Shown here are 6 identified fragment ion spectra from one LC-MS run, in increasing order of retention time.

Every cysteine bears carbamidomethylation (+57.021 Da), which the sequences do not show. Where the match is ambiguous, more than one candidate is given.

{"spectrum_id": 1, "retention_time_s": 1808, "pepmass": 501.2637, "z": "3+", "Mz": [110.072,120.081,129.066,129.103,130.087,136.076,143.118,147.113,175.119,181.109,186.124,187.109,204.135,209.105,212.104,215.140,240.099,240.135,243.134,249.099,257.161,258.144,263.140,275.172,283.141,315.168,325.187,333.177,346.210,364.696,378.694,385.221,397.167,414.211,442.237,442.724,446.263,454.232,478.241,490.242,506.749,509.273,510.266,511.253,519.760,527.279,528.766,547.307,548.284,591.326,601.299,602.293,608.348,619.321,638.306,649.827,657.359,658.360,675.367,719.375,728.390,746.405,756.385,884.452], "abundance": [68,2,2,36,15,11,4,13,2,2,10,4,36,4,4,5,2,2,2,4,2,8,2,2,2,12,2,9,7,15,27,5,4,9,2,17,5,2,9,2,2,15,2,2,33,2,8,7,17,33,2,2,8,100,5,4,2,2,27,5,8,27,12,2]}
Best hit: REVYAHAGATLEGK
Estimated probability: 0.99
Identified fragments:
m/z 110.072: immonium H
m/z 129.066: int. AG
m/z 129.103: y1-H2O
m/z 130.087: y1-NH3
m/z 136.076: immonium Y
m/z 147.113: y1
m/z 181.109: int. AH-CO
m/z 186.124: y2-H2O
m/z 187.109: y2-NH3
m/z 204.135: y2
m/z 209.105: int. AH
m/z 215.140: int. TL
m/z 243.134: int. LE
m/z 263.140: int. VY
m/z 315.168: y3-H2O
m/z 333.177: y3
m/z 364.696: y8-H2O++
m/z 378.694: b6++
m/z 385.221: b3
m/z 414.211: b7++
m/z 442.237: y9++
m/z 442.724: b8++
m/z 446.263: y4
m/z 478.241: b9++
m/z 519.760: b10-H2O++
m/z 528.766: b10++
m/z 547.307: y5
m/z 548.284: b4
m/z 591.326: a5
m/z 602.293: b5-NH3
m/z 619.321: b5
m/z 649.827: b12++
m/z 657.359: y7-H2O
m/z 675.367: y7
m/z 728.390: y8-H2O
m/z 746.405: y8
m/z 756.385: b6

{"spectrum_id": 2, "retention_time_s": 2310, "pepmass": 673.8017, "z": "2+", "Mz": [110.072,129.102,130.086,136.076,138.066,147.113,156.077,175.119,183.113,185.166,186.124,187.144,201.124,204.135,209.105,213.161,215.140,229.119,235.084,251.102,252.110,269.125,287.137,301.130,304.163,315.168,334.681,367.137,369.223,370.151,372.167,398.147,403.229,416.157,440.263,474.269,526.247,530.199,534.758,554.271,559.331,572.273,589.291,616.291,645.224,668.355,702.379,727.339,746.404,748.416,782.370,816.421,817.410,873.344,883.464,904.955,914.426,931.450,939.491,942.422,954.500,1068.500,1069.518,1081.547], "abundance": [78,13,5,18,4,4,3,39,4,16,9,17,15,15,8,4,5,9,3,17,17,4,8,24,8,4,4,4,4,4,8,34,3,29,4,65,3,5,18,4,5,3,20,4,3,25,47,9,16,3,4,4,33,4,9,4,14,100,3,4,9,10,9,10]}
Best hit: DYHNDLN[+0.9840]AVER
Estimated probability: 0.99
Identified fragments:
m/z 110.072: immonium H
m/z 136.076: immonium Y
m/z 175.119: y1
m/z 201.124: int. DL-CO
m/z 229.119: int. DL
m/z 251.102: a2
m/z 252.110: int. HN
m/z 287.137: y2-NH3
m/z 301.130: int. YH
m/z 304.163: y2
m/z 367.137: int. HND
m/z 398.147: b3-H2O
m/z 403.229: y3
m/z 416.157: b3
m/z 474.269: y4
m/z 526.247: y9-NH3++
m/z 530.199: b4
m/z 534.758: y9++
m/z 572.273: y5-NH3
m/z 589.291: y5
m/z 616.291: y10++
m/z 645.224: b5
m/z 702.379: y6
m/z 817.410: y7
m/z 873.344: b7
m/z 914.426: y8-NH3
m/z 931.450: y8
m/z 1068.500: y9

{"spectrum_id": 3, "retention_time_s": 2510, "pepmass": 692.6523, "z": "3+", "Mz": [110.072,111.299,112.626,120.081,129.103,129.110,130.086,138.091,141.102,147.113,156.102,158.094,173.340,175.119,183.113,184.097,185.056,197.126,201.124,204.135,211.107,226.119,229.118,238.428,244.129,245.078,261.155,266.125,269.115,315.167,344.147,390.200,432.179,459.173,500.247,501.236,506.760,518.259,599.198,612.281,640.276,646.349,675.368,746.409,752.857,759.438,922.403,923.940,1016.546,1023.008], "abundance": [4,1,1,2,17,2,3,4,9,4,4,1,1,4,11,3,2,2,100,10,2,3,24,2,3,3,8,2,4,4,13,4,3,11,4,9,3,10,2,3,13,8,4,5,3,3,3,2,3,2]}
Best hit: DLDDIEDENEQLKQENK as its M+1 isotope
Estimated probability: 0.90
Identified fragments:
m/z 129.103: y1-H2O
m/z 130.086: y1-NH3
m/z 147.113: y1
m/z 201.124: a2
m/z 211.107: b2-H2O
m/z 229.118: b2
m/z 244.129: y2-NH3
m/z 245.078: int. ED
m/z 261.155: y2
m/z 315.167: y5-NH3++
m/z 344.147: b3
m/z 390.200: y3
m/z 459.173: b4
m/z 500.247: y4-H2O
m/z 501.236: y4-NH3
m/z 518.259: y4
m/z 646.349: y5
m/z 759.438: y6
m/z 1016.546: y8

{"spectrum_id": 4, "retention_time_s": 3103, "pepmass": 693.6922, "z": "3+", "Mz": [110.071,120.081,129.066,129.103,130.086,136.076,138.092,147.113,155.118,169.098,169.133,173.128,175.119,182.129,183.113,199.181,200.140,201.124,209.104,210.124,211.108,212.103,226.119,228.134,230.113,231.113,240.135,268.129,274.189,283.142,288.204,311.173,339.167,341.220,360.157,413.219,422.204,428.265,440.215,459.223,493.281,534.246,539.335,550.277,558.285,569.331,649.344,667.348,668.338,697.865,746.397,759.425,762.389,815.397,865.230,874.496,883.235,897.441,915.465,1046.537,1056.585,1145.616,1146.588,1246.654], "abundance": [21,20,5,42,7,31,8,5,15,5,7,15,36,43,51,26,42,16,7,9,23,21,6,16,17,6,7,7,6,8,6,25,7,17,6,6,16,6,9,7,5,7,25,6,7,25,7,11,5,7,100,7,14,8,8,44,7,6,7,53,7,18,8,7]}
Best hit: QVGATVEFTVGDKPVNNFR as its M+1 isotope
Estimated probability: 0.90
Identified fragments:
m/z 120.081: immonium F
m/z 129.066: int. GA
m/z 173.128: int. TV-CO
m/z 175.119: y1
m/z 183.113: int. TV-H2O
m/z 200.140: a2
m/z 201.124: int. TV
m/z 210.124: b2-H2O
m/z 211.108: b2-NH3
m/z 212.103: int. GAT-H2O
m/z 228.134: b2
m/z 230.113: int. GAT
m/z 268.129: b3-NH3
m/z 311.173: int. PVN
m/z 339.167: b4-NH3
m/z 440.215: b5-NH3
m/z 550.277: y4
m/z 649.344: y5
m/z 667.348: b7-H2O
m/z 668.338: b7-NH3
m/z 746.397: y6
m/z 815.397: b8-NH3
m/z 874.496: y7
m/z 915.465: b9-H2O
m/z 1046.537: y9
m/z 1145.616: y10
m/z 1246.654: y11

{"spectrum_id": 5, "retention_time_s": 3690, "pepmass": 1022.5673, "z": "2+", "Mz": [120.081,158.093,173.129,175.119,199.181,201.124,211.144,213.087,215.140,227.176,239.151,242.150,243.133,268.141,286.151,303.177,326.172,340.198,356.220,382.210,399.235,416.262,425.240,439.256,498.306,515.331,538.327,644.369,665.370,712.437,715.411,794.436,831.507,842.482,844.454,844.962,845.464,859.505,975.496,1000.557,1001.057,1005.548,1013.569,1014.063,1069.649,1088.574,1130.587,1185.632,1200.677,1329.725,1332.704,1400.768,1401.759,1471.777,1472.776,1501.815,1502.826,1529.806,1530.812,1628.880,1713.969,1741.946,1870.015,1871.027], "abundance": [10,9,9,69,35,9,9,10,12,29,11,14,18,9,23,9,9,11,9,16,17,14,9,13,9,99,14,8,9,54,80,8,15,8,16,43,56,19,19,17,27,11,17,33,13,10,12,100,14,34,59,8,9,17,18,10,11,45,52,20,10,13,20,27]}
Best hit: LLETVRFPLMEAEVLQR
Estimated probability: 0.99
Identified fragments:
m/z 120.081: immonium F
m/z 158.093: y1-NH3
m/z 173.129: int. TV-CO
m/z 175.119: y1
m/z 199.181: a2
m/z 201.124: int. TV
m/z 211.144: int. PL
m/z 215.140: int. LE-CO
m/z 227.176: b2
m/z 242.150: int. LQ
m/z 243.133: int. LE
m/z 286.151: y2-NH3
m/z 303.177: y2
m/z 356.220: b3
m/z 399.235: y3-NH3
m/z 416.262: y3
m/z 439.256: b4-H2O
m/z 498.306: y4-NH3
m/z 515.331: y4
m/z 538.327: b5-H2O
m/z 644.369: y5
m/z 665.370: b11++
m/z 712.437: b6
m/z 715.411: y6
m/z 794.436: y13++
m/z 831.507: a7
m/z 842.482: b7-NH3
m/z 844.454: y7
m/z 844.962: y14++
m/z 845.464: y14++ isotope
m/z 859.505: b7
m/z 975.496: y8
m/z 1013.569: precursor-H2O++
m/z 1014.063: precursor-NH3++
m/z 1069.649: b9
m/z 1088.574: y9
m/z 1185.632: y10
m/z 1200.677: b10
m/z 1329.725: b11
m/z 1332.704: y11
m/z 1400.768: b12
m/z 1471.777: y12-NH3
m/z 1472.776: y12-NH3 isotope
m/z 1501.815: a13
m/z 1502.826: a13 isotope
m/z 1529.806: b13
m/z 1530.812: b13 isotope
m/z 1628.880: b14
m/z 1713.969: a15
m/z 1741.946: b15
m/z 1870.015: b16
m/z 1871.027: b16 isotope

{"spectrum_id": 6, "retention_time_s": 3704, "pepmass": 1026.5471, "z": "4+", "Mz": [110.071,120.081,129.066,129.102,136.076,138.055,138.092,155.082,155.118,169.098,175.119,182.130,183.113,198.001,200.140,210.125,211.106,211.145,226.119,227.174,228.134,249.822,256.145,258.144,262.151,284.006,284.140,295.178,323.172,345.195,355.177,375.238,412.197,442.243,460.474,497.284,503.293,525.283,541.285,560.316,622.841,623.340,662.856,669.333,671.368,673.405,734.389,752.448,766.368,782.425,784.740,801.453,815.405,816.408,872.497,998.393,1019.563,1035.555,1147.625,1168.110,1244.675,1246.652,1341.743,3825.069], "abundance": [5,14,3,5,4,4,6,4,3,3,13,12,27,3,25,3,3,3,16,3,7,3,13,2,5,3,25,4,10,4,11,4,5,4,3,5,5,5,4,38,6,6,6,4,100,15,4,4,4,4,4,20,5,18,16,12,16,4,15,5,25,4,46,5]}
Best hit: QVPWAGIGAMPALHTLNLDHNLIDALPPGAFAQLGQLSR
Estimated probability: 0.90
Identified fragments:
m/z 110.071: immonium H
m/z 120.081: immonium F
m/z 129.066: int. AG
m/z 155.082: int. PG
m/z 169.098: int. PA
m/z 175.119: y1
m/z 200.140: a2
m/z 210.125: b2-H2O
m/z 211.106: b2-NH3
m/z 211.145: int. LP
m/z 226.119: int. PGA
m/z 227.174: int. LI
m/z 228.134: b2
m/z 256.145: int. PW-CO
m/z 262.151: y2
m/z 284.140: int. PW
m/z 323.172: int. PPGA
m/z 355.177: int. PWA
m/z 375.238: y3
m/z 412.197: int. PWAG
m/z 503.293: y4
m/z 525.283: int. PWAGI
m/z 560.316: y5
m/z 622.841: y12++
m/z 623.340: y12++ isotope
m/z 662.856: y13-NH3++
m/z 671.368: y13++
m/z 673.405: y6
m/z 801.453: y7
m/z 872.497: y8
m/z 1019.563: y9
m/z 1147.625: y11
m/z 1244.675: y12

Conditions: This sample is of Homo sapiens origin. Protease: trypsin. Fragmented using HCD.